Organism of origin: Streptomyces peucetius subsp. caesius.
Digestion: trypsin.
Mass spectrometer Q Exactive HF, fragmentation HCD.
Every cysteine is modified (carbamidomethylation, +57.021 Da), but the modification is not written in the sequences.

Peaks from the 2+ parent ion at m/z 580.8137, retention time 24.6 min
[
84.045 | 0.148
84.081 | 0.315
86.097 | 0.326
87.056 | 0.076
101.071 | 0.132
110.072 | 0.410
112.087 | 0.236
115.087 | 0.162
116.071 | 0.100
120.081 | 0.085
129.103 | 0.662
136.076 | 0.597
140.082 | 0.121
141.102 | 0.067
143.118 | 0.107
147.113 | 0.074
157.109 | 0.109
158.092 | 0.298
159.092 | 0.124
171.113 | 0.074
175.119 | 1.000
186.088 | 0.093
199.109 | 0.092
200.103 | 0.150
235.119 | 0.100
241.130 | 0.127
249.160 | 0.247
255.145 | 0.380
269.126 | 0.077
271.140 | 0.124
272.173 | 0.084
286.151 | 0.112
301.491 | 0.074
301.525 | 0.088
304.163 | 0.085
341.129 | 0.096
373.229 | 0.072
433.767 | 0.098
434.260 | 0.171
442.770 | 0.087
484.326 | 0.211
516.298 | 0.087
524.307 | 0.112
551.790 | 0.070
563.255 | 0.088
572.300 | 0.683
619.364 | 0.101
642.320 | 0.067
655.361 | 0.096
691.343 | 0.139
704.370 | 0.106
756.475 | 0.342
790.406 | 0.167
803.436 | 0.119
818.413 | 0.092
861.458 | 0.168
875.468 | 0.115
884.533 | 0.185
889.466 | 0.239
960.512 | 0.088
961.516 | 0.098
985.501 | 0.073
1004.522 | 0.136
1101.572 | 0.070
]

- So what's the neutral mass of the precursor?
  A neutral mass of 1159.613 Da follows from (m/z − 1.00728) × 2.

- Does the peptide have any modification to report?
  No modification to report.

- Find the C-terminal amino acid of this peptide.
  Residue: arginine (R).

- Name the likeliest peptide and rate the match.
  REALGGAYAPR - 99%

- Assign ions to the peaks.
  imm(E-H2O) = 84.045, imm(L/I) = 86.097, imm(R-NH3) = 112.087, imm(Y) = 136.076, y1-H2O = 157.109, y1-NH3 = 158.092, y1 = 175.119, internal GGA = 186.088, y2-NH3 = 255.145, b2-NH3 = 269.126, y2 = 272.173, b2 = 286.151, precursor-NH3(2+) = 572.300, b7 = 655.361, y7 = 691.343, b8 = 818.413, a9 = 861.458, y9 = 875.468, b9 = 889.466, y10 = 1004.522

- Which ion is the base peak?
  m/z 175.119 is due to y1, that is, the last residue (R), charge 1+.

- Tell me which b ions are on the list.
  b2, b7, b8 and b9.

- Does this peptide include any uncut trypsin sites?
  Missed cleavages: 1; C-terminal to R1.

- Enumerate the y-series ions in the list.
  y1, y2, y7, y9 and y10.